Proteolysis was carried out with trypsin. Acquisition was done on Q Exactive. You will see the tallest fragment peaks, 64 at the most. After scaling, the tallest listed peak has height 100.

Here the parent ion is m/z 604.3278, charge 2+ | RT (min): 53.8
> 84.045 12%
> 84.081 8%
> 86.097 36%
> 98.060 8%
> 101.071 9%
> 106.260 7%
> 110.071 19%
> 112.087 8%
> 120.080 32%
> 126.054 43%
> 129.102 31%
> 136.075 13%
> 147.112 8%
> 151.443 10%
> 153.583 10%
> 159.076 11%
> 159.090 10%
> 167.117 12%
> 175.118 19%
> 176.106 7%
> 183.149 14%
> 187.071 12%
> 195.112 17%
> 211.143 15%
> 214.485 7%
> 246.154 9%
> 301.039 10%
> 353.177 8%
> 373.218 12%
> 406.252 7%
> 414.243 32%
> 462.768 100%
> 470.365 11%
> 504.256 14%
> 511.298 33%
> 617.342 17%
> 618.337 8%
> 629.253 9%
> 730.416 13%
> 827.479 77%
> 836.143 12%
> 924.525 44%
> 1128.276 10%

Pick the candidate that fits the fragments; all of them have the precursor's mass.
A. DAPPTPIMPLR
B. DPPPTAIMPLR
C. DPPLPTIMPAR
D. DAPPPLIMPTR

It's D: DAPPPLIMPTR. b and y ions that find a matching peak: 7 for A, 1 for B, 2 for C and 10 for D.

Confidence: 99%
Labelled peaks: [(86.097, "imm L/I"), (112.087, "imm R-17"), (159.076, "a2"), (167.117, "internal PP-28"), (175.118, "y1"), (183.149, "internal PL-28"), (187.071, "b2"), (195.112, "internal PP"), (211.143, "internal PL"), (373.218, "y3"), (414.243, "y7(2+)"), (462.768, "y8(2+)"), (504.256, "y4"), (511.298, "y9(2+)"), (617.342, "y5"), (827.479, "y7"), (924.525, "y8")]